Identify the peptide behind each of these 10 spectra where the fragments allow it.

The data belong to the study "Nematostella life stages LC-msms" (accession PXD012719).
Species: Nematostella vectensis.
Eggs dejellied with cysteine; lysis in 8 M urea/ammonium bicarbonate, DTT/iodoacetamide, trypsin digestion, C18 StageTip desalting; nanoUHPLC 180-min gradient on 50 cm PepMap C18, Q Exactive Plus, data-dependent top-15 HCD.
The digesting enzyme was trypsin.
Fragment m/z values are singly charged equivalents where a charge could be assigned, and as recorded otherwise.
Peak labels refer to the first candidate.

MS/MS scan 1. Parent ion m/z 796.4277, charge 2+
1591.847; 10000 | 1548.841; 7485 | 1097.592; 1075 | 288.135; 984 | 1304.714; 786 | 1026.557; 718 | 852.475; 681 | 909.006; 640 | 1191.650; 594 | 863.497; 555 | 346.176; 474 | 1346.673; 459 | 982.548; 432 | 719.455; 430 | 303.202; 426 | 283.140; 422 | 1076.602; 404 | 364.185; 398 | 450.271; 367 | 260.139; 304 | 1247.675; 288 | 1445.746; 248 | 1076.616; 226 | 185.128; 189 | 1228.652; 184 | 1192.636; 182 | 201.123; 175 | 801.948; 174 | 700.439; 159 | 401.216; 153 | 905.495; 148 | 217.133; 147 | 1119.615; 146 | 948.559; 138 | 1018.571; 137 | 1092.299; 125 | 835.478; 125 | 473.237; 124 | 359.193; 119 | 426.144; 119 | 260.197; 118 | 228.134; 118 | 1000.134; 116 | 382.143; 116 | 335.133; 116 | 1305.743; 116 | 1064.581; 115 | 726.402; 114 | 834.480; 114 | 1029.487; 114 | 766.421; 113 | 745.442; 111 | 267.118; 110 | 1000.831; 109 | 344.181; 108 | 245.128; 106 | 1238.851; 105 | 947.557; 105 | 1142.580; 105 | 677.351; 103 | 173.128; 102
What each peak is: 260.14: a_2, 288.14: b_2, 303.20: y_3, 401.22: b_3, 450.27: y_4, 719.46: y_6, 726.40: y_12++, 834.48: y_7, 947.56: y_8, 1029.49: b_8, 1076.62: y_9, 1142.58: b_9, 1191.65: y_10, 1304.71: y_11, 1346.67: b_11, 1445.75: b_12, 1591.85: precursor
Best candidate: (carb)-PFLDELDRLFGVK [very likely, 90%]
Formula: C74H114N18O21
Mass error: +0.2 ppm
Share of listed intensity explained: 47%
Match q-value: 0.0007

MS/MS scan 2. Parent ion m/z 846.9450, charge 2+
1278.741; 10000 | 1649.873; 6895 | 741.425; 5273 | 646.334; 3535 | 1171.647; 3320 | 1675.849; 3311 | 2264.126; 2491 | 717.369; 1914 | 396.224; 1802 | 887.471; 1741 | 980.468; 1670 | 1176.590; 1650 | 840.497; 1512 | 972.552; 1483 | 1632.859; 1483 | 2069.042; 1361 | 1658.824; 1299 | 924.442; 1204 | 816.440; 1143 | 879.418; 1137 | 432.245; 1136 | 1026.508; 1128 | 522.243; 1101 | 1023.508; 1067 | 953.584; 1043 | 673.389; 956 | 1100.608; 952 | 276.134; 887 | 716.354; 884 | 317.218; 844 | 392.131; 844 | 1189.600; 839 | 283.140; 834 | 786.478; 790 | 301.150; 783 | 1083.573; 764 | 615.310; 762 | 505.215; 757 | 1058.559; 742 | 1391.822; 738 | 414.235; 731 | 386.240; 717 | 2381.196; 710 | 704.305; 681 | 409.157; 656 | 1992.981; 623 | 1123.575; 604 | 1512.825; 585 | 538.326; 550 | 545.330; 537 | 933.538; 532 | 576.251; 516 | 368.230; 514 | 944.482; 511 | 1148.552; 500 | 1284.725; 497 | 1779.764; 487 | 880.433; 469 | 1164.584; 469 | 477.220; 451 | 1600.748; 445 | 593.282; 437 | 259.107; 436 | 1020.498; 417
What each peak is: 317.22: y_3, 392.13: b_3-NH3, 409.16: b_3, 414.24: y_4-H2O, 432.25: y_4, 505.22: b_4-NH3, 522.24: b_4, 545.33: y_5, 576.25: b_5-NH3, 593.28: b_5, 673.39: y_6, 704.31: b_6-NH3, 786.48: y_7, 972.55: y_8, 1020.50: b_8, 1083.57: y_9-NH3, 1100.61: y_9, 1148.55: b_9, 1171.65: y_10, 1284.73: y_11, 1512.83: y_13
Best candidate: (carb)-HNNIAQWLQIDLGK [very likely, 90%]
Formula: C75H117N23O22
Mass error: +0.6 ppm
Share of listed intensity explained: 22%
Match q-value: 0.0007

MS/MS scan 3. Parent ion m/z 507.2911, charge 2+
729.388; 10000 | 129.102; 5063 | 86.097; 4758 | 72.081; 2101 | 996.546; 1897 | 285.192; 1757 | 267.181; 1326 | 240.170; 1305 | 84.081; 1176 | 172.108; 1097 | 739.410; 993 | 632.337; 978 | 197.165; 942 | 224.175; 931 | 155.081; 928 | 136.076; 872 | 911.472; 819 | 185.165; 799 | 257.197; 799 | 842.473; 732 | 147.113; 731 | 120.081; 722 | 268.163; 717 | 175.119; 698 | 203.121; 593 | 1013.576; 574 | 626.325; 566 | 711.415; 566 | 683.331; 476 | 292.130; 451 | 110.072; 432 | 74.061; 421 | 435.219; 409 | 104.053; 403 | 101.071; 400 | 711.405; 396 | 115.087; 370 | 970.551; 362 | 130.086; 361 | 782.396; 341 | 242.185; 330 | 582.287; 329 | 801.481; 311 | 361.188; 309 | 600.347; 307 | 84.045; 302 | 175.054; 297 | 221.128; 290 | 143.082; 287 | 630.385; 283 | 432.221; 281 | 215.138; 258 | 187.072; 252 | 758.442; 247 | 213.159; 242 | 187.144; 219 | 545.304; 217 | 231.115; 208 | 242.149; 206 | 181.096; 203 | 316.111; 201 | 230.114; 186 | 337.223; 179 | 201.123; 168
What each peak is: 84.05: imm(E-H2O), 84.08: imm(K-NH3), 86.10: imm(L/I), 172.11: b_1, 175.12: y_1, 187.07: internal GE, 201.12: internal SL, 242.15: internal LAG, 257.20: a_2, 267.18: b_2-H2O, 268.16: b_2-NH3, 285.19: b_2, 432.22: y_4, 545.30: y_5, 632.34: y_6, 729.39: y_7, 842.47: y_8, 1013.58: precursor
Best candidate: (carb)-KIPSLAGER [very likely, 90%]
Formula: C43H76N14O14
Mass error: +1.1 ppm
Share of listed intensity explained: 47%
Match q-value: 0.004

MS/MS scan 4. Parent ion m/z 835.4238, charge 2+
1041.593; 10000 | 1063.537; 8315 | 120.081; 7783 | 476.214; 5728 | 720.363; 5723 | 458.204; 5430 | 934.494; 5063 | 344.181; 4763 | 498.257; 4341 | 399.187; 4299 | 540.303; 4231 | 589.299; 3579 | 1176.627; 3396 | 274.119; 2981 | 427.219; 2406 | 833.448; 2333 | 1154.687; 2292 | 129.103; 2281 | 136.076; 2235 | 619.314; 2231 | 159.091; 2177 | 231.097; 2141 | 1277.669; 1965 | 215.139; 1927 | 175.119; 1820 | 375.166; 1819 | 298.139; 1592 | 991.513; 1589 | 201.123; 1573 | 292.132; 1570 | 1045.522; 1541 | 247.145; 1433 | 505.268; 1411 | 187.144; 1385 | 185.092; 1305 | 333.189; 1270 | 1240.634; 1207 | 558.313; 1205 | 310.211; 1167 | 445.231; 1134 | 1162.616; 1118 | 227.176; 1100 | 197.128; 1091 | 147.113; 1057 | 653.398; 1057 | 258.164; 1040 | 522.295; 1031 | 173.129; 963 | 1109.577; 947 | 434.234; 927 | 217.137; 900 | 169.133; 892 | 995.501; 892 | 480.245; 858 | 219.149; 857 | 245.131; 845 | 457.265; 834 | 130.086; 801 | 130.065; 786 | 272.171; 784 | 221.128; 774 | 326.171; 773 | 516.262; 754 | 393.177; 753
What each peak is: 120.08: imm(F), 175.12: y_1, 187.14: internal TI-CO, 197.13: internal TI-H2O, 215.14: internal TI, 231.10: internal ET, 274.12: b_2-H2O, 292.13: b_2, 326.17: internal TIE-H2O, 333.19: y_3, 344.18: internal TIE, 375.17: b_3-H2O, 393.18: b_3, 434.23: y_4, 445.23: internal TTIE, 457.27: internal IETI, 476.21: b_4-H2O, 505.27: y_5, 589.30: b_5-H2O, 619.31: y_6, 720.36: y_7, 833.45: y_8, 934.49: y_9, 1045.52: y_10-H2O, 1063.54: y_10, 1176.63: y_11, 1277.67: y_12
Best candidate: (carb)-TFTTIETITNATSAR [very likely, 90%]
Formula: C70H116N20O27
Mass error: +0.7 ppm
Share of listed intensity explained: 52%
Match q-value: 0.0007

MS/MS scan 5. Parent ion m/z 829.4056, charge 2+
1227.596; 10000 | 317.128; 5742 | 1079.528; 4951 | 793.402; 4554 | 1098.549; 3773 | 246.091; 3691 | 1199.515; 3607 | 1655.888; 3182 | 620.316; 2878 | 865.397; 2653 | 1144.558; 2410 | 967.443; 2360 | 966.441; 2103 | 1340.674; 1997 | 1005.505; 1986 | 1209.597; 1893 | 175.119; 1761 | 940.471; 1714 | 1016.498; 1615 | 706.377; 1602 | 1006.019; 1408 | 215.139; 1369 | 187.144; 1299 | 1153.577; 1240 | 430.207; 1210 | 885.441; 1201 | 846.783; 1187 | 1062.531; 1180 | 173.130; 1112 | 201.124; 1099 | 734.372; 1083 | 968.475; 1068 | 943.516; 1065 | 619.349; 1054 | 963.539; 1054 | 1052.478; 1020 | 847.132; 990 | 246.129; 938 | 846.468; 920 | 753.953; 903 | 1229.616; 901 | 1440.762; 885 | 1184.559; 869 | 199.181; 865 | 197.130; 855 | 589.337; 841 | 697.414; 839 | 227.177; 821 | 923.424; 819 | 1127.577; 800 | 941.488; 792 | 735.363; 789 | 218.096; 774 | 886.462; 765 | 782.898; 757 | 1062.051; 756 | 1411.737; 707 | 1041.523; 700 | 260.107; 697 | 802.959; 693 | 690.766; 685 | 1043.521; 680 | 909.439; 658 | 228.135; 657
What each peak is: 175.12: y_1, 218.10: a_2, 246.09: b_2, 317.13: b_3, 430.21: b_4, 620.32: y_6, 865.40: y_8, 966.44: y_9, 967.44: y_9 13C, 1079.53: y_10
Best candidate: NMAIFITMNPGYAGR selected as M+2 [near certain, 99%]
Formula: C73H114N20O20S2
Share of listed intensity explained: 27%
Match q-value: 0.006

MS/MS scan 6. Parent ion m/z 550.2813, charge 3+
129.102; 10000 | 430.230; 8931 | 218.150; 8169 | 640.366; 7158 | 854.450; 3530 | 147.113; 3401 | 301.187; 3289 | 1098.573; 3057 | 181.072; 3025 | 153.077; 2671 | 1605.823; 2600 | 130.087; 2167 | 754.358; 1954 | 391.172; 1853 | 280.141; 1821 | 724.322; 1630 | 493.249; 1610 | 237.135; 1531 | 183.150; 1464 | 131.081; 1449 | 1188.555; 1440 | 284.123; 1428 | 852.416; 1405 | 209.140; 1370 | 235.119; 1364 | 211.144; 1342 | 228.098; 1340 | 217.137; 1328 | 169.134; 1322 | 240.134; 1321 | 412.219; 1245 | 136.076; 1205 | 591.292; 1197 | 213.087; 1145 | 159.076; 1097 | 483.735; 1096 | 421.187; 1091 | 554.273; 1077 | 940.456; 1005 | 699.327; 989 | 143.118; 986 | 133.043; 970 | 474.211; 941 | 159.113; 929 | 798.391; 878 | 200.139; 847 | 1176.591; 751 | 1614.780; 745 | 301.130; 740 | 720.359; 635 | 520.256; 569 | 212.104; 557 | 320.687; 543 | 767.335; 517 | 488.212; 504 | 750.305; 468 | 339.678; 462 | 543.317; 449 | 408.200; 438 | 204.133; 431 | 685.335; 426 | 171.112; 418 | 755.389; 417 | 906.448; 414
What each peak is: 129.10: y_1-H2O, 130.09: y_1-NH3, 147.11: y_1, 153.08: a_1, 181.07: b_1, 200.14: y_2-H2O, 218.15: y_2, 280.14: b_2, 284.12: internal PDA, 320.69: y_6++, 391.17: b_3-NH3, 408.20: b_3, 412.22: y_4-H2O, 430.23: y_4, 543.32: y_5, 640.37: y_6, 750.31: b_6-NH3, 767.34: b_6
Best candidate: (carb)-HVQTEEKNPLPDAK [very likely, 85%]
Formula: C70H113N21O25
Mass error: +0.3 ppm
Share of listed intensity explained: 50%
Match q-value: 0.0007

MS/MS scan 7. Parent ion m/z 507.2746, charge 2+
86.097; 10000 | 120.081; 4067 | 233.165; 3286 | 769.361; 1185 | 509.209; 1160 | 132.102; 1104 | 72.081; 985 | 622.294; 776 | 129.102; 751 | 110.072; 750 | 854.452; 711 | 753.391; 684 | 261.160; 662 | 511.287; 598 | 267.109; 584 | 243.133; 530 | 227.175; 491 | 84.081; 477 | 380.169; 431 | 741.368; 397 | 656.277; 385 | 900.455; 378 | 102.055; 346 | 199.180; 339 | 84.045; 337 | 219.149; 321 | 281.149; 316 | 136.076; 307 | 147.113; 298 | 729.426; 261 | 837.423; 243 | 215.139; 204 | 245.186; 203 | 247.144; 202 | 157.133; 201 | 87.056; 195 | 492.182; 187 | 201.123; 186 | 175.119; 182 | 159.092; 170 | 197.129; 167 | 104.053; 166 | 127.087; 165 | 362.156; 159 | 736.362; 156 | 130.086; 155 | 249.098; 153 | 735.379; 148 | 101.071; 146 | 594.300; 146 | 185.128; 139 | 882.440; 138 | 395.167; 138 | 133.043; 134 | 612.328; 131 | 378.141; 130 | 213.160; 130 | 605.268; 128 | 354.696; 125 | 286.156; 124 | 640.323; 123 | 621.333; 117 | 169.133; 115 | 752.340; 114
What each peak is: 84.05: imm(E-H2O), 86.10: imm(L/I), 87.06: imm(N), 101.07: imm(Q), 102.06: imm(E), 110.07: imm(H), 120.08: imm(F), 132.10: y_1, 215.14: internal EL-CO, 227.18: y_2-H2O, 233.17: a_2, 243.13: internal EL, 245.19: y_2, 247.14: y_4-H2O++, 249.10: internal HE-H2O, 261.16: b_2, 267.11: internal HE, 380.17: internal NQH, 395.17: internal QHE, 509.21: internal NQHE, 511.29: y_4, 612.33: a_5, 621.33: y_5-H2O, 640.32: b_5, 735.38: y_6-H2O, 736.36: y_6-NH3, 741.37: a_6, 752.34: b_6-NH3, 753.39: y_6, 769.36: b_6, 854.45: a_7, 882.44: b_7, 900.46: y_7
Best candidate: LFNQHELL [near certain, 99%]
Formula: C47H72N12O13
Mass error: +0.5 ppm
Share of listed intensity explained: 78%
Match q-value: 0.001

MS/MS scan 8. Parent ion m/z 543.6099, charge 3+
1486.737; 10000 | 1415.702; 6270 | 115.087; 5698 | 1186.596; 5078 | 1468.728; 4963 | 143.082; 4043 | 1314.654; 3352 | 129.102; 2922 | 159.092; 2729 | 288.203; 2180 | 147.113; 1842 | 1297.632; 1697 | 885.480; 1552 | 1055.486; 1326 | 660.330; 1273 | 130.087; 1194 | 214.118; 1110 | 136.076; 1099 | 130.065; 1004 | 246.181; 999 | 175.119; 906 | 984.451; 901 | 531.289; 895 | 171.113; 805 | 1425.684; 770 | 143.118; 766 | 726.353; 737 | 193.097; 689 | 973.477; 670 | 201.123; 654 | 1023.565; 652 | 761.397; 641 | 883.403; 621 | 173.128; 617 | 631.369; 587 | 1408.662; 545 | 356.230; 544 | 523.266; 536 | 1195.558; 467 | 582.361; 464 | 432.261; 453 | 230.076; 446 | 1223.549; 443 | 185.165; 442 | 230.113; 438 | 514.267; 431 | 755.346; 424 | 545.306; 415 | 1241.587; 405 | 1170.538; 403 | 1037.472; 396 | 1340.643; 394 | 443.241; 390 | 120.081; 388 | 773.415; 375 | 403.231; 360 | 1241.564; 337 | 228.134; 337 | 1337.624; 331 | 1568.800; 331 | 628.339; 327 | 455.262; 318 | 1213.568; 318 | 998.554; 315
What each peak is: 115.09: a_1, 129.10: y_1-H2O, 130.09: y_1-NH3, 143.08: b_1, 147.11: y_1, 159.09: imm(W), 214.12: b_2, 230.11: internal TQ, 246.18: y_2, 432.26: y_3, 761.40: y_6, 973.48: y_8, 1186.60: y_10, 1297.63: y_11-NH3, 1314.65: y_11, 1415.70: y_12, 1468.73: y_13-H2O, 1486.74: y_13
Best candidate: (carb)-VATQGRPDSNQWVK [very likely, 85%]
Formula: C69H109N23O23
Mass error: +0.7 ppm
Share of listed intensity explained: 65%
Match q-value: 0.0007

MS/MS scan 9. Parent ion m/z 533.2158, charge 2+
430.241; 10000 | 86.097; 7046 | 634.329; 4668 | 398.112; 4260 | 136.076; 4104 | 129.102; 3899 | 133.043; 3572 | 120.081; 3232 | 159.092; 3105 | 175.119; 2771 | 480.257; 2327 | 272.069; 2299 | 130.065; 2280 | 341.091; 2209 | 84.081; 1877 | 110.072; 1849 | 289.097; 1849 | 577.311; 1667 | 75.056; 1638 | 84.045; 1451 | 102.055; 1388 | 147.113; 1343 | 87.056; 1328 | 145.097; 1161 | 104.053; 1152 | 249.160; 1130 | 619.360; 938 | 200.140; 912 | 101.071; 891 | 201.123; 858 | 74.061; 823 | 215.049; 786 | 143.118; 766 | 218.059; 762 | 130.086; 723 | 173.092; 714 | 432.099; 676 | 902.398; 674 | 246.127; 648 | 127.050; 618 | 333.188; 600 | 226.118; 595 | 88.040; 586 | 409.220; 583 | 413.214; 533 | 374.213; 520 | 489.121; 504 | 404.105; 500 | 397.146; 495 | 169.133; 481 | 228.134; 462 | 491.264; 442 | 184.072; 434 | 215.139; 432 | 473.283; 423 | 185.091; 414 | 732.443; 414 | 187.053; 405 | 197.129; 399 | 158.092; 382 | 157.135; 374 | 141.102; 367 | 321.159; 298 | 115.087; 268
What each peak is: 120.08: imm(F), 133.04: imm(C(cam)), 158.09: y_1-NH3, 175.12: y_1, 187.05: a_2, 215.05: b_2, 272.07: b_3, 289.10: internal AGC(cam), 333.19: y_3, 404.11: a_4, 413.21: y_4-NH3, 430.24: y_4, 432.10: b_4, 489.12: b_5, 577.31: y_5, 634.33: y_6
Best candidate: C(pyrocam)AGC(cam)GFPSAR [likely, 75%]

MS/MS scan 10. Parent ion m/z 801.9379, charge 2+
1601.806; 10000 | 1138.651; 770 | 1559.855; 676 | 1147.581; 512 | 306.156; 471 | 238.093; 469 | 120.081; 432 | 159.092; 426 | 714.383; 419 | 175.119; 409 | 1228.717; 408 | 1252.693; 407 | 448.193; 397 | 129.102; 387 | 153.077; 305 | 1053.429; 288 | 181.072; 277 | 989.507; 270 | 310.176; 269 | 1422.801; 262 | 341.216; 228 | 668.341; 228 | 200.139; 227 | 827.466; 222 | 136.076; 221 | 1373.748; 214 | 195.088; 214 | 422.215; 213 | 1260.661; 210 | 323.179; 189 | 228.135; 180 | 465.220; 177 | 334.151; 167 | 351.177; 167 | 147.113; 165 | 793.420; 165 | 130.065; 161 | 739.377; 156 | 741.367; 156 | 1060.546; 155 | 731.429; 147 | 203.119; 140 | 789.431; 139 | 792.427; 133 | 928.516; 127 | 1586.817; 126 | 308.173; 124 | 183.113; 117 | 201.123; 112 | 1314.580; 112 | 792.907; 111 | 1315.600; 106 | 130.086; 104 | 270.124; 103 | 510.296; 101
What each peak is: 120.08: imm(F), 129.10: y_1-H2O, 130.09: y_1-NH3, 136.08: imm(Y), 147.11: y_1, 153.08: a_1, 181.07: b_1, 238.09: b_2, 310.18: y_2, 323.18: a_3, 351.18: b_3, 448.19: b_4-NH3, 465.22: b_4, 510.30: y_4, 714.38: y_6, 793.42: precursor-NH3++, 827.47: y_7, 928.52: y_8, 1138.65: y_10, 1252.69: y_11, 1422.80: y_13
Best candidate: (carb)-HGINPLTIGFSIYK [very likely, 90%]
Formula: C75H115N19O20
Mass error: +2.9 ppm
Share of listed intensity explained: 26%
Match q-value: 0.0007